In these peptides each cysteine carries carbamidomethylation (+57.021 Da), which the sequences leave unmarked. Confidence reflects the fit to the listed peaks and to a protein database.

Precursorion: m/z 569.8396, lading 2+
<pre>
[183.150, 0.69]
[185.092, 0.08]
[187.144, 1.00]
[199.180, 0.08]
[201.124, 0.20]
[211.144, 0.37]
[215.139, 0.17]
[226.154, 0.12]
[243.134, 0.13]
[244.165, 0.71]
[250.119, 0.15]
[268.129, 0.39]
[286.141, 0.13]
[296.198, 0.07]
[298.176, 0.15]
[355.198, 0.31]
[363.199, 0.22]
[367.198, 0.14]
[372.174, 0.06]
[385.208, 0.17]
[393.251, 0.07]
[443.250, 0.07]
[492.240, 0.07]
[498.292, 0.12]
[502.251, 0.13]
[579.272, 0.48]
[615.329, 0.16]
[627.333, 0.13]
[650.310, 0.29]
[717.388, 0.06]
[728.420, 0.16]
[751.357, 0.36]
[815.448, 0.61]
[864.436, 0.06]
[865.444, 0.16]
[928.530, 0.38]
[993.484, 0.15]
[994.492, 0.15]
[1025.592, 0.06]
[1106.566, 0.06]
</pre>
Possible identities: {"LPLSLLEEPK": "99%"}
Modifications: none | Chemical formula: C53H91N11O16 | Precursor error: +0.1 ppm | Intensity explained: 48% | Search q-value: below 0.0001 | Protein: Nucleolar GTP-binding protein 2 (LMXM_05_0460, E9AKF2) | Order not shown by the fragments: P9-K10
Annotation:
m/z 244.165: y2
m/z 183.150: a2
m/z 815.448: y7
m/z 928.530: y8
m/z 211.144: b2
m/z 355.198: y3-H2O
m/z 201.124: int(LS)
m/z 728.420: y6
m/z 615.329: y5
m/z 298.176: int(PLS)
m/z 243.134: int(LE)
m/z 502.251: y4
m/z 226.154: y2-H2O
m/z 393.251: b4-H2O
m/z 443.250: int(SLLE)
m/z 372.174: int(LEE)
m/z 1025.592: y9
Another precursor seems to contribute: TIPSTVLEITASESTR/3 at m/z 568.97, with b2 215.139, y3 363.199, y4 492.240, y5 579.272, y6 650.310, y7 751.357, y8 864.436, y9 993.484, y10 1106.566

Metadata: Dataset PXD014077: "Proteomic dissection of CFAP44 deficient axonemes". The sample comes from Leishmania mexicana MHOM/GT/2001/U1103. Sample conditions: strain: MHOM/GT/2001/U1103 Cas9 T7; material: flagellar skeletons (axonemes) of promastigotes; genotype: parental (Cas9 T7); extract: detergent- and salt-insoluble flagellar skeleton fraction. Enzyme: trypsin. Which instrument and fragmentation? Q Exactive and HCD.